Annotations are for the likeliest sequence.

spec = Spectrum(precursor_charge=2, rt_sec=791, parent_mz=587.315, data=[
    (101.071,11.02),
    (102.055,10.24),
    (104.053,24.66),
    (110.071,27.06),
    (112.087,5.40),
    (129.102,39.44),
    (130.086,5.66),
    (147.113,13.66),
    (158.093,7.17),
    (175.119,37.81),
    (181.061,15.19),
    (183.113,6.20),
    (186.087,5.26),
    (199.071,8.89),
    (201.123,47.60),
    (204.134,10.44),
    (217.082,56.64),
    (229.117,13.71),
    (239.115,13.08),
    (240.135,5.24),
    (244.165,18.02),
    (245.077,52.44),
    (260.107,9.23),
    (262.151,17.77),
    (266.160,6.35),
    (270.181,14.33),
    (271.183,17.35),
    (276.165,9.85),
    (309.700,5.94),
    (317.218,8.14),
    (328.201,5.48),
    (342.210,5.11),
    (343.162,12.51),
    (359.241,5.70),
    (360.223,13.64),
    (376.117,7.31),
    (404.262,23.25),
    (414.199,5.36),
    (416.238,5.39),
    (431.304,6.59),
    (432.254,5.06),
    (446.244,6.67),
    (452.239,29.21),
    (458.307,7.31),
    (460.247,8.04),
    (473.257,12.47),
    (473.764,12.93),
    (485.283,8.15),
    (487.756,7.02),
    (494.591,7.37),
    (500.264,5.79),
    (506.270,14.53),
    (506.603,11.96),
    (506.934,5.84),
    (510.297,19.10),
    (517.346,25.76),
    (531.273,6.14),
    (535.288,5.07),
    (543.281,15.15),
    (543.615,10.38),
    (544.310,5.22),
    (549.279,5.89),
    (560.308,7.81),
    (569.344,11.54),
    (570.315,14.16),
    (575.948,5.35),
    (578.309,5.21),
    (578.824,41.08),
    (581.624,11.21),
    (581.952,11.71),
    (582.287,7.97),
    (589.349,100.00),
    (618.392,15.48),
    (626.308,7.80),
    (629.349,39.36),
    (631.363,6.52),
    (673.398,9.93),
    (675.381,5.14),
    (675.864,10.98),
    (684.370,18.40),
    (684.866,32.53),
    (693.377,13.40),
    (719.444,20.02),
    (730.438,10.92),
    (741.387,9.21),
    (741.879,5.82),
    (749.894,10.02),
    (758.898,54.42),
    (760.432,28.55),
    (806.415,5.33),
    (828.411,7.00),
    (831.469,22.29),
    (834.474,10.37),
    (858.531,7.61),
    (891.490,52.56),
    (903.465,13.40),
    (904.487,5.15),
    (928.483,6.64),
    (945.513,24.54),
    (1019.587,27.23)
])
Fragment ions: Imm-Q at 101.071, Imm-E at 102.055, Imm-R-17 at 112.087, y1-17 at 158.093, y1 at 175.119, a2 at 201.123, b2 at 229.117, y5-18^2 at 328.201, b3 at 343.162, b4 at 414.199, y7^2 at 416.238, y3 at 432.254, y8^2 at 473.257, b9^2 at 500.264, y4-17 at 543.281, y4 at 560.308, precursor-18^2 at 578.309, y5 at 673.398, y6 at 760.432, y7 at 831.469, y8-17 at 928.483, y8 at 945.513
Ranked matches:
1. DLNASLQKER	0.99
Modified residues: none
Molecular formula: C48H84N16O18
Calculated mass: 1172.6149 Da
Explained intensity: 20%
Bond coverage: 7 of 9
Source protein: Uncharacterized protein (Amuc_2114, B2UPP5)
Location: 75-84
Precursor neutral mass: 1172.615 Da

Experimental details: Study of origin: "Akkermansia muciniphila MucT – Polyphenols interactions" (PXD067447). Sample species: Akkermansia muciniphila ATCC BAA-835. Cleaved with trypsin. Acquisition: HCD on Orbitrap Exploris 480.